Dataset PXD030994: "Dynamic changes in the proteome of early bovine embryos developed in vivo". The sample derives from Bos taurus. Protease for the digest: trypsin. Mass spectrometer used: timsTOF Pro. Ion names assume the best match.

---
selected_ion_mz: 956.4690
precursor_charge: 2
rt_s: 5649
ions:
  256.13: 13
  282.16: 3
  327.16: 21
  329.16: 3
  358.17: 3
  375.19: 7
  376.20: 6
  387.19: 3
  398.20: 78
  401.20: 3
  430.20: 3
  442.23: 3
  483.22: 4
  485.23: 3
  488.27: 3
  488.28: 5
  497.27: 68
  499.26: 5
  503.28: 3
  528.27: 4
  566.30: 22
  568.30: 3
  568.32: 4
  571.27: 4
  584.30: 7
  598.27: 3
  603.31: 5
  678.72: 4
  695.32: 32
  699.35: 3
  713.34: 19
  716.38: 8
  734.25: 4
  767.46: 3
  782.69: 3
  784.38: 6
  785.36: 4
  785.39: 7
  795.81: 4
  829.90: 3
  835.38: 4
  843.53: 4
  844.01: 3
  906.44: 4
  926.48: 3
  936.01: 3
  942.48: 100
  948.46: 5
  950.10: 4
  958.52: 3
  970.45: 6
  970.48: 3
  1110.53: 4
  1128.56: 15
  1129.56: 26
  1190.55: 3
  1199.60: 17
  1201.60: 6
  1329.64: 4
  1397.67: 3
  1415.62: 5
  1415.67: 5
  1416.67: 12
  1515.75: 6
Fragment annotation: y3 (375.19), y4 (488.28), y5 (603.31), y6 (716.38), y8 (942.48), y9 (1128.56), y10 (1199.60), y12 (1415.67), b3 (256.13), b4 (327.16), b5 (398.20), b6 (497.27), b7 (584.30), b8 (713.34), b9 (784.38), b10 (970.45), y3-NH3 (358.17), y12-H2O (1397.67), b7-H2O (566.30), b8-H2O (695.32), int AVSE (387.19), int PELDL (568.30)
Interpretation: (ac)-AAAAAVSEAWPELDLAER [confident, 99%]
Precursor error: -7.3 ppm | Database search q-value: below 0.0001 | From protein: Leucine rich repeat containing 47 (LRRC47, A0AAA9TA93) | Order not shown by the fragments: A1-A3, P11-E12, A16-R18